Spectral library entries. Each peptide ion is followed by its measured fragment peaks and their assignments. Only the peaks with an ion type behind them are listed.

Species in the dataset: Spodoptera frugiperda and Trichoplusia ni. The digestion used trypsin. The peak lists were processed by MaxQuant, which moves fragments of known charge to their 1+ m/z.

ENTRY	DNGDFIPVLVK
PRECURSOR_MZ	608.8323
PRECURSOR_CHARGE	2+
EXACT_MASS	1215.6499
#m/z;RA;ion
120.081;432;F immonium
129.102;147;y1-H2O
130.086;136;y1-NH3
147.113;303;y1
169.133;155;int PV-CO
172.072;42;int NG
185.165;59;int VL-CO
197.129;398;int PV
202.082;102;a2
212.067;133;b2-H2O
213.051;172;b2-NH3
213.160;48;int VL
230.077;288;b2
235.107;34;int DF-CO
246.181;181;y2
263.103;50;int DF
269.088;47;b3-H2O
270.072;92;b3-NH3
287.099;85;b3
310.213;724;int IPV
320.124;114;int GDF
359.265;295;y3
384.116;35;b4-H2O
385.099;234;b4-NH3
402.126;61;b4
409.281;242;int PVLV
423.296;50;int IPVL
457.281;49;int FIPV
458.335;40;y4
532.168;63;b5-NH3
555.387;999;y5
668.472;175;y6
815.539;154;y7
930.568;64;y8
987.587;146;y9
Confidence: almost certain

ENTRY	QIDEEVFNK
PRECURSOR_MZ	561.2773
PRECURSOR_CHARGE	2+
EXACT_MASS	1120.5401
#m/z;RA;ion
120.081;504;F immonium
129.102;999;y1-H2O
130.086;336;y1-NH3
147.113;773;y1
214.155;310;a2
224.139;95;b2-H2O
225.123;114;b2-NH3
244.129;141;y2-NH3
254.150;176;y4²⁺
261.156;371;y2
340.149;112;b3-NH3
374.119;227;int DEE
408.224;299;y3
507.296;111;y4
597.249;232;b5-H2O
619.304;130;y5-NH3
636.336;87;y5
696.318;151;b6-H2O
747.362;116;y6-H2O
880.404;133;y7
Confidence: almost certain

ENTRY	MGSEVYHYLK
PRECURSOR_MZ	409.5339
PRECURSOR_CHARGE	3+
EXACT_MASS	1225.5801
#m/z;RA;ion
110.072;953;H immonium
129.102;892;y1-H2O
130.086;744;y1-NH3
136.076;657;Y immonium
147.113;968;y1
242.186;999;y2-H2O
256.093;405;int GSE-H2O
260.197;332;y2
274.104;157;int GSE
400.197;191;int VYH
423.261;343;y3
464.193;331;int YHY
560.318;303;y4
563.261;103;int VYHY
723.382;240;y5
822.451;269;y6
933.482;145;y7-H2O
Confidence: almost certain